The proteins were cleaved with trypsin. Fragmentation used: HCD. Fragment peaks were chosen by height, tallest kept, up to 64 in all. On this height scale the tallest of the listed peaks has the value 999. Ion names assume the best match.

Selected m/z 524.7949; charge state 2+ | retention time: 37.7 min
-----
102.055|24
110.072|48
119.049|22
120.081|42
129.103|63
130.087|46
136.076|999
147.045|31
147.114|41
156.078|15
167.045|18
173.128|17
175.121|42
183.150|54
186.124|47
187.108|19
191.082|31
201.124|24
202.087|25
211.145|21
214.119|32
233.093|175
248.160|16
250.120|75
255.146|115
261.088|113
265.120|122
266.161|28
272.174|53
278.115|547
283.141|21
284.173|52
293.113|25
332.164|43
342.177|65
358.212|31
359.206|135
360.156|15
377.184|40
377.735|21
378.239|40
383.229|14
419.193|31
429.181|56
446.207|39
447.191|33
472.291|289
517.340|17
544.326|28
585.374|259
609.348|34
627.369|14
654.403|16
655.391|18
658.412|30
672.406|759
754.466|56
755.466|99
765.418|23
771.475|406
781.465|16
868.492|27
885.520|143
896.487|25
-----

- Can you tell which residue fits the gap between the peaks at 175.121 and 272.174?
  The residue mass of proline (P) is 97.053, which matches the gap of 97.053.

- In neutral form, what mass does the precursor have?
  1047.575 Da [(m/z − 1.00728) × 2].

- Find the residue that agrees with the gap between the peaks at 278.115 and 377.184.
  Spacing 99.069 -> valine (V), residue mass 99.068.

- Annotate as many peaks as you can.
  175.121 = y1 +R, 272.174 = y2 +P, 359.206 = y3 +S, 472.291 = y4 +I, 585.374 = y5 +I, 672.406 = y6 +S, 771.475 = y7 +V, 885.520 = y8 +N, 278.115 = b2 +YN, 377.184 = b3 +V, 255.146 = y2-NH3, 342.177 = y3-NH3, 654.403 = y6-H2O, 868.492 = y8-NH3, 261.088 = b2-NH3, 360.156 = b3-NH3, 446.207 = b4-H2O, 447.191 = b4-NH3, 250.120 = a2, 173.128 = int(SI-CO), 186.124 = int(NV-CO), 187.108 = int(VS), 201.124 = int(SI), 214.119 = int(NV), 136.076 = immonium Y

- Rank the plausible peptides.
  YNVSIISPR (confidence 0.99)

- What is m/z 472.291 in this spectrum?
  m/z 472.291 is due to y4, that is, the last 4 residues (ISPR), charge 1+.